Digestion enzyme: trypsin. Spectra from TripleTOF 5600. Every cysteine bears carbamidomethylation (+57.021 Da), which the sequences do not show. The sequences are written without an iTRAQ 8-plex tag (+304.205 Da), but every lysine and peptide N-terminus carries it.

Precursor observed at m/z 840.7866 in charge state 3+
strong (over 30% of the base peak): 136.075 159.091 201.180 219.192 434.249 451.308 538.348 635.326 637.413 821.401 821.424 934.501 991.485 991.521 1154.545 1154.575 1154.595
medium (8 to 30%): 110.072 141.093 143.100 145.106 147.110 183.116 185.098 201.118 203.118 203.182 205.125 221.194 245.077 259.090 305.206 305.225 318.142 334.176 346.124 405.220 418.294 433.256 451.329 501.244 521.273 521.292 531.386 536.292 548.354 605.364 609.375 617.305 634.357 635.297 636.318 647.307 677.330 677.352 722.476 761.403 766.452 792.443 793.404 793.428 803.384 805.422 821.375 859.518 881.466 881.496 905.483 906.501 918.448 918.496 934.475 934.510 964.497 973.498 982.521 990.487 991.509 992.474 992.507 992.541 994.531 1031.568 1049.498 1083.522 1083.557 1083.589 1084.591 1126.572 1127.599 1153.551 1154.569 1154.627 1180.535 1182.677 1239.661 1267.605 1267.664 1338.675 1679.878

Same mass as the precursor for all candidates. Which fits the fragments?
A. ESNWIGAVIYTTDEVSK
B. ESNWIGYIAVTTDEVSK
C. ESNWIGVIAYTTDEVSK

Candidate B: ESNWIGYIAVTTDEVSK.

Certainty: 99%
Fragment matches: 136.075 = imm(Y), 159.091 = imm(W), 334.176 = int. IGY, 346.124 = int. TDE, 434.249 = b1, 451.308 = y1, 501.244 = int. SNWI, 521.292 = b2, 538.348 = y2, 617.305 = b3-H2O, 635.326 = b3, 637.413 = y3, 766.452 = y4, 793.404 = a4, 803.384 = b4-H2O, 821.401 = b4, 881.496 = y5, 934.501 = b5, 934.510 = y14-H2O^2, 973.498 = b6-H2O, 982.521 = y6, 991.509 = b6, 991.521 = y15-H2O^2, 992.507 = b6 iso1, 1083.589 = y7, 1126.572 = a7, 1154.575 = b7, 1239.661 = a8, 1267.664 = b8, 1338.675 = b9